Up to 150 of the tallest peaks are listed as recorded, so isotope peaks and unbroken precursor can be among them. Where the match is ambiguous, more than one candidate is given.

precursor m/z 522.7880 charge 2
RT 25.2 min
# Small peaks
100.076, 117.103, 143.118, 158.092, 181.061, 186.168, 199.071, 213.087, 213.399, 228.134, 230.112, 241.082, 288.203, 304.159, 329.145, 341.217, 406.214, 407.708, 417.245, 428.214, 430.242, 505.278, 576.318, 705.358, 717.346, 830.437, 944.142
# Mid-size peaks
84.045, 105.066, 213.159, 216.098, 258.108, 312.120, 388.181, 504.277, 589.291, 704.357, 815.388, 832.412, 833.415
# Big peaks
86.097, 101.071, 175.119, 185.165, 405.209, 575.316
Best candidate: LVQEAVTER
How sure: high
Chemical formula: C44H77N13O16
Calculated mass: 1043.5611 Da
Mass error: +0.3 ppm
Intensity explained: 82%
Cleavages seen: 7 of 8
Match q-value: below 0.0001
Neutral mass: 1043.561 Da
Residues whose order the peaks leave open: L1-V2
Peak identities:
175.119 y1
304.159 y2
405.209 y3
504.277 y4
575.316 y5
704.357 y6
832.412 y7
213.159 b2
341.217 b3
158.092 y1-NH3
388.181 y3-NH3
815.388 y7-NH3
407.708 y7-H2O++
185.165 a2
228.134 internal-VQ
230.112 internal-QE-CO
258.108 internal-QE
329.145 internal-QEA
428.214 internal-VQEA
84.045 Imm-E-H2O
86.097 Imm-L/I
101.071 Imm-Q
186.168 a2 13C
406.214 y3 13C
505.278 y4 13C
576.318 y5 13C
705.358 y6 13C
833.415 y7 13C
Probable second peptide in the scan: SQIQGDELR/2 at m/z 523.27, with b2 216.098, y2 288.203, y3 417.245, y5 589.291, y6 717.346, y7 830.437

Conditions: Organism(s): Microbacterium sp. LEw-1055. Sample details: strain: Viu22. Digest: trypsin. Mass spectrometer: Q Exactive HF.